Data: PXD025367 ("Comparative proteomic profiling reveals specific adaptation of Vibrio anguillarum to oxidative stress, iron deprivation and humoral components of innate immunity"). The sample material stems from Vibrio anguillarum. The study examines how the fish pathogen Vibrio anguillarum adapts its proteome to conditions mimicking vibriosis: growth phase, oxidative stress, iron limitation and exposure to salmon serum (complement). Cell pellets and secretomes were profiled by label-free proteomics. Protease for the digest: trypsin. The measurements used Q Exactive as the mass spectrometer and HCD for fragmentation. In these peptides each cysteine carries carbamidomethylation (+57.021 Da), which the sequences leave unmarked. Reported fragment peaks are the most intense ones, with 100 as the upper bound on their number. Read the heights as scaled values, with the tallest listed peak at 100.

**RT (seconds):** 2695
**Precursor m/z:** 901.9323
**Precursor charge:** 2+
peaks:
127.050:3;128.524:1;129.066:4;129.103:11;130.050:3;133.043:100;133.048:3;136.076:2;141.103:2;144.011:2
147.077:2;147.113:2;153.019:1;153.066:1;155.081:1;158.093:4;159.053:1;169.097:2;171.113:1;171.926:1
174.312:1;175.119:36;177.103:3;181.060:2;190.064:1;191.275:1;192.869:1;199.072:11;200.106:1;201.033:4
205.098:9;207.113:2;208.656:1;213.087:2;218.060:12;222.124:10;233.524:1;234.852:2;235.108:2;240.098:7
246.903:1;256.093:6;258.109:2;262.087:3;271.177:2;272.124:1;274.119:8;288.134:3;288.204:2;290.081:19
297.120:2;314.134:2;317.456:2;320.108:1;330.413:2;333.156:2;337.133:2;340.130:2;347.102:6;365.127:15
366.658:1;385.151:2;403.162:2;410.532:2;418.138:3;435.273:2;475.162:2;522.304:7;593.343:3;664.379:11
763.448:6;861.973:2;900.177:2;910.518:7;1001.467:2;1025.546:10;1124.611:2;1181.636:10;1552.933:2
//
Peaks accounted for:
133.043 → immonium C(cam)
175.119 → y1
365.127 → b3
664.379 → y6
1025.546 → y9
1181.636 → y11
205.098 → b2
522.304 → y4
910.518 → y8
347.102 → int(GCE)
763.448 → y7
158.093 → y1-NH3
593.343 → y5
418.138 → int(CEQ)
177.103 → a2
475.162 → int(GCEQ)
1124.611 → y10
337.133 → a3
435.273 → y3
271.177 → y2-NH3
288.204 → y2
272.124 → int(GVD)
Candidate peptides:
#1 FGCEQGVDFVAASFIR, high, 99%
Mods: only the fixed ones; Chemical formula: C81H119N21O24S; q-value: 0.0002; Organism: Vibrio anguillarum; Observed mass: 1801.850 Da; Residues whose order the peaks leave open: F1-G2, E4-Q5